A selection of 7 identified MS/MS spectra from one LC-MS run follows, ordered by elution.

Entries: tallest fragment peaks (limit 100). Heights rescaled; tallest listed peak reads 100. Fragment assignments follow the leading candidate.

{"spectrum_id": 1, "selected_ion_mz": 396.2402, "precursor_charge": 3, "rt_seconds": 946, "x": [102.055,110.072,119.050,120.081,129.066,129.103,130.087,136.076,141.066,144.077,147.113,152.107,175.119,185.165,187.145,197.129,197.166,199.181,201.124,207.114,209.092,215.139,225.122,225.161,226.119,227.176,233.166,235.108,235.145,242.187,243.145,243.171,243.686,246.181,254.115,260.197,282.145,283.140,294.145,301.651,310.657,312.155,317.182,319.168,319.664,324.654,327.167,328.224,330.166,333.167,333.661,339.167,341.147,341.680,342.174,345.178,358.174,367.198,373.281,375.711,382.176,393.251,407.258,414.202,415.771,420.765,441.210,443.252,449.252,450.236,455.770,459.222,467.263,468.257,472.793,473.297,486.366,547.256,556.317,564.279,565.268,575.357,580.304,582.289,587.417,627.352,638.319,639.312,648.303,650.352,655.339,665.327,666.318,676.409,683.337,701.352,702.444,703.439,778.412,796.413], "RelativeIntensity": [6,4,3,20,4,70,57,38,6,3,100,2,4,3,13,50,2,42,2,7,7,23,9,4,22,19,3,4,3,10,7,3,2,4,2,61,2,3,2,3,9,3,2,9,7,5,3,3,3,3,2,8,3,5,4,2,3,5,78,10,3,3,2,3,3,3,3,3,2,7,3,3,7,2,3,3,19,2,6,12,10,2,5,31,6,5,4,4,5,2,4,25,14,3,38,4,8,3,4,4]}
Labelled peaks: {"147.113": "y1 +K", "260.197": "y2 +L", "373.281": "y3 +L", "187.145": "y3^2", "486.366": "y4 +I", "243.686": "y4^2", "587.417": "y5 +T", "702.444": "y6 +D", "415.771": "y7^2 +K", "472.793": "y8^2 +N", "701.352": "b6", "129.103": "y1-18", "130.087": "y1-17", "242.187": "y2-18", "243.171": "y2-17", "407.258": "y7-17^2", "225.122": "b2-18", "339.167": "b3-18", "467.263": "b4-18", "582.289": "b5-18", "683.337": "b6-18", "342.174": "b6-18^2", "102.055": "a1", "215.139": "a2", "199.181": "internal IL-28", "227.176": "internal IL", "243.145": "internal NK", "312.155": "internal DTI-18", "327.167": "internal KDT-18", "328.224": "internal TIL", "330.166": "internal DTI", "345.178": "internal KDT", "358.174": "internal NKD", "443.252": "internal DTIL", "459.222": "internal NKDT", "473.297": "y8^2 M+1"}
First choice: ELNKDTILLK
Confidence: 0.99
Other candidates: none
Elemental formula: C53H95N13O17
Mass error: +1.6 ppm
Intensity explained: 62%

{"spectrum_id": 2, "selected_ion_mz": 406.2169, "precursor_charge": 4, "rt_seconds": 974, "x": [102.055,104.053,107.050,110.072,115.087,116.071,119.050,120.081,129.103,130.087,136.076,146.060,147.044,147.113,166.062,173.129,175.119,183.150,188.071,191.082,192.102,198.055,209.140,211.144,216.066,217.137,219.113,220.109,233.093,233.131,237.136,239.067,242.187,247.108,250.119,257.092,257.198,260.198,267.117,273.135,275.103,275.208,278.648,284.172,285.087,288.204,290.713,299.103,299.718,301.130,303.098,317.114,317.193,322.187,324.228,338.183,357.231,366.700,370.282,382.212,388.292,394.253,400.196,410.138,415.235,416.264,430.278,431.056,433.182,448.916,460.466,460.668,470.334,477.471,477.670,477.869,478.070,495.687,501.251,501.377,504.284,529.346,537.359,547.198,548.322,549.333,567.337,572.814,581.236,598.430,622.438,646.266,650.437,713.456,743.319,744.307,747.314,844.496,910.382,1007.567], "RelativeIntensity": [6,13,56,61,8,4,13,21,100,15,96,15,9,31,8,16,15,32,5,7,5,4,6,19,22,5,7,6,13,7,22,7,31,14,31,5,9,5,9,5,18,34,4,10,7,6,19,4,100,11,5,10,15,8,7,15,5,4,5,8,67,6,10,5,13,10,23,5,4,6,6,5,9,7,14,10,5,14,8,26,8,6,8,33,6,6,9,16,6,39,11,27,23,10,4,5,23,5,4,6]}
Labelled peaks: {"147.113": "y1 +K", "275.208": "y2 +K", "388.292": "y3 +I", "501.377": "y4 +I", "598.430": "y5 +P", "299.718": "y5^2", "713.456": "y6 +D", "357.231": "y6^2", "844.496": "y7 +M", "1007.567": "y8 +Y", "504.284": "y8^2", "572.814": "y9^2 +H", "382.212": "y9^3", "415.235": "y10^3 +V", "448.916": "y11^3 +T", "129.103": "y1-18", "130.087": "y1-17", "257.198": "y2-18", "370.282": "y3-18", "250.119": "a2", "324.228": "internal PII", "338.183": "internal TVH", "400.196": "internal VHY", "410.138": "internal YMD", "547.198": "internal HYMD", "104.053": "M immonium", "110.072": "H immonium", "136.076": "Y immonium"}
First choice: NYTVHYMDPIIKK
Confidence: 0.99
Other candidates: none
Elemental formula: C75H116N18O20S
Mass error: +3.1 ppm
Intensity explained: 49%
Probably co-isolated: VRLPALHIAAR (3+, m/z 406.26): y1 175.119, y3 317.193, y4 430.278, y5 567.337, b6 650.437

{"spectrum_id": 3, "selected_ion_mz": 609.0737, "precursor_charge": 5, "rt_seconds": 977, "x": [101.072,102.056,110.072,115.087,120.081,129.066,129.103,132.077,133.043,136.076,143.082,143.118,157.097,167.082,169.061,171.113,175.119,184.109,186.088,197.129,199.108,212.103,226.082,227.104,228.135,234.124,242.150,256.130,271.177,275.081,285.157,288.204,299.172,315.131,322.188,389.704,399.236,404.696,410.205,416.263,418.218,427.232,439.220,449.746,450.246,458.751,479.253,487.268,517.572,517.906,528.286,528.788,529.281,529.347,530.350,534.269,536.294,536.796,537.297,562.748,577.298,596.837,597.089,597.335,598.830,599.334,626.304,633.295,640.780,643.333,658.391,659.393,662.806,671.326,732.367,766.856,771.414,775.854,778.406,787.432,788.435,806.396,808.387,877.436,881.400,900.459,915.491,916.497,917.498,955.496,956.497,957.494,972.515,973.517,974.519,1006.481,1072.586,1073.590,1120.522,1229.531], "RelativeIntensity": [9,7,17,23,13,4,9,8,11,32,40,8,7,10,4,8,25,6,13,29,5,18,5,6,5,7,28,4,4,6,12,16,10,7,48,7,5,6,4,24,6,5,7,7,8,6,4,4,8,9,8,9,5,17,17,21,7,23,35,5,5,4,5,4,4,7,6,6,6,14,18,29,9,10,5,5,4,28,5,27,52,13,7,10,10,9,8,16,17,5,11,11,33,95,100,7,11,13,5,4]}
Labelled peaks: {"175.119": "y1 +R", "322.188": "y2 +F", "534.269": "y4 +PD", "671.326": "y5 +H", "808.387": "y6 +H", "404.696": "y6^2", "562.748": "y9^2 +NSD", "662.806": "y11^2 +SI", "775.854": "y13^2 +PE", "517.572": "y13^3", "881.400": "y15^2 +PN", "418.218": "b3 +NFR", "643.333": "b6 +PAG", "806.396": "b7 +Y", "877.436": "b8 +A", "439.220": "b8^2", "1006.481": "b9 +E", "1120.522": "b10 +N", "640.780": "b11^2 +C(+57.02)", "766.856": "y13-18^2", "626.304": "b6-17", "234.124": "a2", "778.406": "a7", "315.131": "internal AEN", "102.056": "E immonium", "110.072": "H immonium", "120.081": "F immonium", "133.043": "C(cam) immonium", "136.076": "Y immonium", "517.906": "y13^3 M+1"}
First choice: NFRPAGYAENC(+57.02)PNPESINSDHHPDFR
Confidence: 0.99
Other candidates: none
Elemental formula: C130H185N41O43S
Mass error: +1.7 ppm
Intensity explained: 27%

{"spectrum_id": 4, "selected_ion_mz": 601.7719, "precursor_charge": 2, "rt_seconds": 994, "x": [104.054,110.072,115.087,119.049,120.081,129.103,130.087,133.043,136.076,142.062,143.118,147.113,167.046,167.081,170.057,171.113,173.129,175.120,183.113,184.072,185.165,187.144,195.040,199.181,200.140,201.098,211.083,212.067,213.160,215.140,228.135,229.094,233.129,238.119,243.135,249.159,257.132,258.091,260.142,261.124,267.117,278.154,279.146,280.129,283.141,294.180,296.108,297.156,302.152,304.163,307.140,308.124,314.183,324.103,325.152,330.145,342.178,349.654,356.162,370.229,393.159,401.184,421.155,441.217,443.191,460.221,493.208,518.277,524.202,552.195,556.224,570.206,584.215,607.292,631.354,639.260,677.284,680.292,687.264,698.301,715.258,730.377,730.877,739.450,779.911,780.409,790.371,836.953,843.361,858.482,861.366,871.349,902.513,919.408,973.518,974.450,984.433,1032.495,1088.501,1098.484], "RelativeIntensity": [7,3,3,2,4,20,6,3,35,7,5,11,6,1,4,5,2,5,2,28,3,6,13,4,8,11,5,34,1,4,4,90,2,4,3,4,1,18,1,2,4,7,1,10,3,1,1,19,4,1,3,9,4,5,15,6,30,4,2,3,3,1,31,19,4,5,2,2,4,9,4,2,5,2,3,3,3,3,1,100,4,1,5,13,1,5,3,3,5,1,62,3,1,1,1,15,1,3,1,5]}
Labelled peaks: {"147.113": "y1 +K", "278.154": "y2 +M", "441.217": "y3 +Y", "698.301": "y5 +PC(+57.02)", "349.654": "y5^2", "861.366": "y6 +Y", "974.450": "y7 +I", "1088.501": "y8 +N", "229.094": "b2 +NN", "342.178": "b3 +I", "129.103": "y1-18", "130.087": "y1-17", "260.142": "y2-18", "261.124": "y2-17", "211.083": "b2-18", "212.067": "b2-17", "325.152": "b3-17", "201.098": "a2", "314.183": "a3", "200.140": "internal NI-28", "228.135": "internal NI", "258.091": "internal PC(+57.02)", "296.108": "internal C(+57.02)Y-28", "324.103": "internal C(+57.02)Y", "421.155": "internal YPC(+57.02)", "552.195": "internal PC(+57.02)YM", "584.215": "internal YPC(+57.02)Y", "104.054": "M immonium", "133.043": "C(cam) immonium", "136.076": "Y immonium"}
First choice: NNIYPC(+57.02)YMK
Confidence: 0.99
Other candidates: none
Elemental formula: C53H79N13O15S2
Mass error: +2.7 ppm
Intensity explained: 66%

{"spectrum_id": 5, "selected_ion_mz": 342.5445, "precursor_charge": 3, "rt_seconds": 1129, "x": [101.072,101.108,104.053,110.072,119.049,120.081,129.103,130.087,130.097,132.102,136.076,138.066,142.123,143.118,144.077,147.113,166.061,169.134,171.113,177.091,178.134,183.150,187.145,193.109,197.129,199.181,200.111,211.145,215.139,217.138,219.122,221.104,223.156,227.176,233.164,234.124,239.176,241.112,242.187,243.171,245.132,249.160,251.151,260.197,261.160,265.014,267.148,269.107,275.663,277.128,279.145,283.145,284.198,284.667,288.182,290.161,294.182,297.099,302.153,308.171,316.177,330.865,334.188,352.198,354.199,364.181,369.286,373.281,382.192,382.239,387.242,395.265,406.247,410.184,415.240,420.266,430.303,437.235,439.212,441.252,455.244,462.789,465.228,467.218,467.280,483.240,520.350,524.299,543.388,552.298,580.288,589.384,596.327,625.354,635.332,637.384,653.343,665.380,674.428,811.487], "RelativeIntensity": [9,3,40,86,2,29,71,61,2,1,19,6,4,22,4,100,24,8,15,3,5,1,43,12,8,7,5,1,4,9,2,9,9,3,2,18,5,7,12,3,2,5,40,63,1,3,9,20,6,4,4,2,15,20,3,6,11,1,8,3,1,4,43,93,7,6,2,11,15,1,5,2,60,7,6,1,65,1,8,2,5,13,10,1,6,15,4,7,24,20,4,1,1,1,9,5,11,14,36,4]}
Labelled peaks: {"147.113": "y1 +K", "260.197": "y2 +L", "373.281": "y3 +L", "187.145": "y3^2", "430.303": "y4 +G", "543.388": "y5 +I", "674.428": "y6 +M", "811.487": "y7 +H", "406.247": "y7^2", "462.789": "y8^2 +I", "215.139": "b2 +TI", "352.198": "b3 +H", "483.240": "b4 +M", "596.327": "b5 +I", "653.343": "b6 +G", "129.103": "y1-18", "130.087": "y1-17", "242.187": "y2-18", "243.171": "y2-17", "197.129": "b2-18", "334.188": "b3-18", "465.228": "b4-18", "635.332": "b6-18", "455.244": "a4", "625.354": "a6", "143.118": "internal IG-28", "171.113": "internal IG", "199.181": "internal LL-28", "217.138": "internal MI-28", "223.156": "internal IH-28", "227.176": "internal LL", "241.112": "internal HM-28", "245.132": "internal MI", "251.151": "internal IH", "269.107": "internal HM", "284.198": "internal IGL", "302.153": "internal MIG", "382.192": "internal IHM", "415.240": "internal MIGL", "439.212": "internal HMIG", "101.108": "K immonium", "104.053": "M immonium", "110.072": "H immonium"}
First choice: TIHMIGLLK
Confidence: 0.99
Other candidates: none
Elemental formula: C47H84N12O11S
Mass error: +1.3 ppm
Intensity explained: 75%

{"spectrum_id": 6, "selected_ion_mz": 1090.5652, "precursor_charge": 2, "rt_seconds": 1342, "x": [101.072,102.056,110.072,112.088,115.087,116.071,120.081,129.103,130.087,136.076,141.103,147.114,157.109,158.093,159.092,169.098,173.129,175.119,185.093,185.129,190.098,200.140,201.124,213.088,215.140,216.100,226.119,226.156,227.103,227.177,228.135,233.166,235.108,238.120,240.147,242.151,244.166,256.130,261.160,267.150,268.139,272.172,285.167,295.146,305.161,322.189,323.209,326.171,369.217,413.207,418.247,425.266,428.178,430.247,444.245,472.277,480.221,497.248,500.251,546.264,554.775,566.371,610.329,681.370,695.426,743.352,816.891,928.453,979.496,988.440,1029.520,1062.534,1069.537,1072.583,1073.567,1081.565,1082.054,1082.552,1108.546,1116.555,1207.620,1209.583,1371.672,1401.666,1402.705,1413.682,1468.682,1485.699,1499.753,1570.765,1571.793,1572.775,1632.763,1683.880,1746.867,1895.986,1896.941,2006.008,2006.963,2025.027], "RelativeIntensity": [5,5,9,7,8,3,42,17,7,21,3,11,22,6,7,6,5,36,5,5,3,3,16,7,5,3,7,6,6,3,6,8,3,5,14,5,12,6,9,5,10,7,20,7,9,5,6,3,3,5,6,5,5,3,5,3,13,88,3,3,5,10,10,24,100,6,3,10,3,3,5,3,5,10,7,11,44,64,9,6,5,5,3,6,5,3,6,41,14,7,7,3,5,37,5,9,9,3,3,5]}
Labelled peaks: {"175.119": "y1 +R", "322.189": "y2 +F", "695.426": "y5 +FII", "1072.583": "y8 +VYD", "1402.705": "y11 +SNE", "1499.753": "y12 +P", "1683.880": "y14 +IA", "1895.986": "y16 +PD", "285.167": "b2 +RQ", "497.248": "b4 +PD", "610.329": "b5 +I", "681.370": "b6 +A", "979.496": "b9 +PSN", "1108.546": "b10 +E", "554.775": "b10^2", "1207.620": "b11 +V", "1485.699": "b13 +YD", "743.352": "b13^2", "1632.763": "b14 +F", "816.891": "b14^2", "2006.008": "b17 +IIF", "157.109": "y1-18", "158.093": "y1-17", "305.161": "y2-17", "418.247": "y3-17", "2006.963": "y17-17", "268.139": "b2-17", "480.221": "b4-17", "546.264": "b10-17^2", "1468.682": "b13-17", "1081.565": "prec-18^2", "1082.054": "prec-17^2", "141.103": "internal AP-28", "169.098": "internal AP", "185.093": "internal PS", "185.129": "internal IA", "213.088": "internal PD", "226.119": "internal QP", "227.177": "internal II", "233.166": "internal FI-28", "238.120": "internal APS-18", "256.130": "internal APS", "261.160": "internal FI", "326.171": "internal PDI", "369.217": "internal IAPS", "428.178": "internal PSNE", "101.072": "Q immonium", "102.056": "E immonium", "112.088": "R-17 immonium", "120.081": "F immonium", "136.076": "Y immonium", "1082.552": "prec-17^2 M+1"}
First choice: RQPDIAPSNEVYDFIIFR
Confidence: 0.99
Other candidates: none
Elemental formula: C100H150N26O29
Mass error: +4.4 ppm
Intensity explained: 73%

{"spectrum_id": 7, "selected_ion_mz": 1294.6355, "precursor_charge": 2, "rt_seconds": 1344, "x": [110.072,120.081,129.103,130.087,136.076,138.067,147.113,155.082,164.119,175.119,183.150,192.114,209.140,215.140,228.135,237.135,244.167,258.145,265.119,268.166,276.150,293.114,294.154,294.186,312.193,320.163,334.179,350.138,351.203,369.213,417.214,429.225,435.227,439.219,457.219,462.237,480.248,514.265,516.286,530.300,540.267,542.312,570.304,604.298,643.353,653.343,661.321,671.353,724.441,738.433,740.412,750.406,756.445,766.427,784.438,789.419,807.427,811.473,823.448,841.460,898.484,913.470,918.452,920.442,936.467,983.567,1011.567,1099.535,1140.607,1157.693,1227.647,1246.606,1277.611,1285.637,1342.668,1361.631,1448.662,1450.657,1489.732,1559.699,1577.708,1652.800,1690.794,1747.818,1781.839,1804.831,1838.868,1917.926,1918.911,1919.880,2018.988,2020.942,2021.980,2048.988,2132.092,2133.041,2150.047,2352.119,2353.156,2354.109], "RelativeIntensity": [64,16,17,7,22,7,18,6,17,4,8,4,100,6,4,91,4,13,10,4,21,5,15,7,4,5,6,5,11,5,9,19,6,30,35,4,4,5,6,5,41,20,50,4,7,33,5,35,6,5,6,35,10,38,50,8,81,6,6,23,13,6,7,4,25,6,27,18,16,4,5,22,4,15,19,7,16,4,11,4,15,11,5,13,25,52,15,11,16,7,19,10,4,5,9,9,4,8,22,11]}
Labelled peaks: {"147.113": "y1 +K", "439.219": "y3 +YE", "540.267": "y4 +T", "750.406": "y6 +PL", "807.427": "y7 +G", "936.467": "y8 +E", "1099.535": "y9 +Y", "1246.606": "y10 +F", "1361.631": "y11 +D", "1448.662": "y12 +S", "1577.708": "y13 +E", "1690.794": "y14 +I", "1747.818": "y15 +G", "1804.831": "y16 +G", "1917.926": "y17 +I", "2352.119": "y21", "237.135": "b2 +HV", "294.154": "b3 +G", "457.219": "b4 +Y", "570.304": "b5 +L", "671.353": "b6 +T", "784.438": "b7 +I", "841.460": "b8 +G", "898.484": "b9 +G", "1011.567": "b10 +I", "1140.607": "b11 +E", "1227.647": "b12 +S", "1342.668": "b13 +D", "1489.732": "b14 +F", "1652.800": "b15 +Y", "1781.839": "b16 +E", "1838.868": "b17 +G", "2048.988": "b19 +PL", "2150.047": "b20 +T", "129.103": "y1-18", "130.087": "y1-17", "258.145": "y2-18", "789.419": "y7-18", "918.452": "y8-18", "1559.699": "y13-18", "276.150": "b3-18", "766.427": "b7-18", "823.448": "b8-18", "209.140": "a2", "429.225": "a4", "542.312": "a5", "756.445": "a7", "983.567": "a10", "1285.637": "prec-18^2", "155.082": "internal GP", "215.140": "internal LT", "228.135": "internal IGG", "265.119": "internal TY", "268.166": "internal GPL", "293.114": "internal YE", "312.193": "internal PLT", "320.163": "internal VGY", "334.179": "internal GYL", "350.138": "internal SDF", "369.213": "internal GPLT", "435.227": "internal GYLT", "604.298": "internal PLTYE", "110.072": "H immonium", "120.081": "F immonium", "136.076": "Y immonium"}
First choice: HVGYLTIGGIESDFYEGPLTYEK
Confidence: 0.99
Other candidates: none
Elemental formula: C120H174N26O38
Mass error: +3.2 ppm
Intensity explained: 82%

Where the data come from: The specimen is from Plasmodium falciparum 3D7. The sample: strain: 3D7; material: gametocytes; extract: acid-extracted histones, in-gel digest. Digestion: trypsin. Instrument of acquisition: Q Exactive Plus.